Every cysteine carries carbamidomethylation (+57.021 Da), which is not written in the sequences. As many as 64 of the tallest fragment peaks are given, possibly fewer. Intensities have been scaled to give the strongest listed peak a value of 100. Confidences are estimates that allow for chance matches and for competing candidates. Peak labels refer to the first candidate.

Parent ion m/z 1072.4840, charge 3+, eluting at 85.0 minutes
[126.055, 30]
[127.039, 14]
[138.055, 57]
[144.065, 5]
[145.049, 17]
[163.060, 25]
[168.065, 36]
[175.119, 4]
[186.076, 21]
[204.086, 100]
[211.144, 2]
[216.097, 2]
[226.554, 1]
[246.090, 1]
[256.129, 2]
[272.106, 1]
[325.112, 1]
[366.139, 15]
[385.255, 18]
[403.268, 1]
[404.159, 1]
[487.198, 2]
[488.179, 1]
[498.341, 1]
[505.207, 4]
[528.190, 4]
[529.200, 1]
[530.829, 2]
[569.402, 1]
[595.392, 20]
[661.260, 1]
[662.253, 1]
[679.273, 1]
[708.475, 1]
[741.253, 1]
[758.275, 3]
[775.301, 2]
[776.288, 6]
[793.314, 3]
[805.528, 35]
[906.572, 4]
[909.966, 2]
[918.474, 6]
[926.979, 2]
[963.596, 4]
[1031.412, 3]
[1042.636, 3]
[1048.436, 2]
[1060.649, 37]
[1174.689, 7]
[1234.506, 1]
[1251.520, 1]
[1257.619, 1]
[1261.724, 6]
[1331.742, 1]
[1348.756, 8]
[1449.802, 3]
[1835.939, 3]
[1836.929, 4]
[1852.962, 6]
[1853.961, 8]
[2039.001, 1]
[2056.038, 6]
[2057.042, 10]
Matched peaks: y1 at 175.119; y3 at 385.255; y4 at 498.341; y5 at 595.392; y6 at 708.475; y7 at 805.528; y7++ at 403.268; y8 at 906.572; y9 at 963.596; y10 at 1060.649; y10++ at 530.829; y11 at 1174.689; y12 at 1261.724; y13 at 1348.756; y14 at 1449.802; b4 at 404.159; b5 at 505.207; b7 at 679.273; b8 at 793.314; b11 at 1048.436; y10-H2O at 1042.636; b3-H2O at 272.106; b5-H2O at 487.198; b5-NH3 at 488.179; b7-H2O at 661.260; b8-H2O at 775.301; b8-NH3 at 776.288; b11-NH3 at 1031.412; HexNAc fragment oxonium at 138.055; HexNAc fragment oxonium at 144.065; HexNAc-2H2O oxonium at 168.065; HexNAc-H2O oxonium at 186.076; HexNAc oxonium at 204.086; HexHexNAc oxonium at 366.139; Hex2HexNAc oxonium at 528.190; Y0++ at 926.979; Y0 at 1852.962; Y1 at 2056.038; int(PL) at 211.144; int(NT) at 216.097; int(MN) at 246.090; int(PGT) at 256.129; Y0 M+1 at 1853.961; Y1 M+1 at 2057.042
ID: ASMNTSSNPGTPLPLPLR with an N-glycan of about 1362 Da, composition not settled
Assignment confidence: fairly confident, 90%
Observed mass: 3214.430 Da

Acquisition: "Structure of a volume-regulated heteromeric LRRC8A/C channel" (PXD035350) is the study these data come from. The study covers Homo sapiens and Mus musculus. The sample was digested using trypsin. Source instrument: Orbitrap Exploris 480.